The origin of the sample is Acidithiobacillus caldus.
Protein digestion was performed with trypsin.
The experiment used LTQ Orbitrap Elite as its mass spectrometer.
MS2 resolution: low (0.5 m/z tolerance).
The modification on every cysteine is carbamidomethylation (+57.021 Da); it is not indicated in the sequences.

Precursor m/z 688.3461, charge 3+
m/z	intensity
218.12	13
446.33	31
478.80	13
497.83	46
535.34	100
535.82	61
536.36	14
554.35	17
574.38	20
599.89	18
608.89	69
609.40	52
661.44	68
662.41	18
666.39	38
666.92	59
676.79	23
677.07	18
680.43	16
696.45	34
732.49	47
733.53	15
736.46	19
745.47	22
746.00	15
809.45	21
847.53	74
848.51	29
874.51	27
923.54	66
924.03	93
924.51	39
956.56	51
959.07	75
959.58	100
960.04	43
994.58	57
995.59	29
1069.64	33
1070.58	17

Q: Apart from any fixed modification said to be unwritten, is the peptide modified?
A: No reportable modification.

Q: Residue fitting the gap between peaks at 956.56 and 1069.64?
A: The spacing comes out at 113.08. That corresponds to leucine or isoleucine (L/I), residue mass 113.08.

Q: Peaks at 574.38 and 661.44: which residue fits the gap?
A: The difference is 87.06, which corresponds to serine (S), residue mass 87.03.

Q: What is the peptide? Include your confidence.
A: RAGYTFPYLFDASQEVAK 0.99

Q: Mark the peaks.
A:
218.12	y2
446.33	y4
574.38	y5
661.44	y6
732.49	y7
847.53	y8
994.58	y9
497.83	y9^2+
554.35	y10^2+
696.45	b6
956.56	b8
478.80	b8^2+
1069.64	b9
535.34	b9^2+
608.89	b10^2+
666.39	b11^2+
745.47	b13^2+
809.45	b14^2+
923.54	b16^2+
959.07	b17^2+
599.89	b10-H2O^2+
736.46	b13-H2O^2+
662.41	y6 isotope
733.53	y7 isotope
848.51	y8 isotope
995.59	y9 isotope
1070.58	b9 isotope

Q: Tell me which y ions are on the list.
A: y2, y4, y5, y6, y7, y8, y9 and y10.

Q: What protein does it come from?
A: Alkyl hydroperoxide reductase (BAE27_14375, A0A1E7YTC9), residues 96 to 113.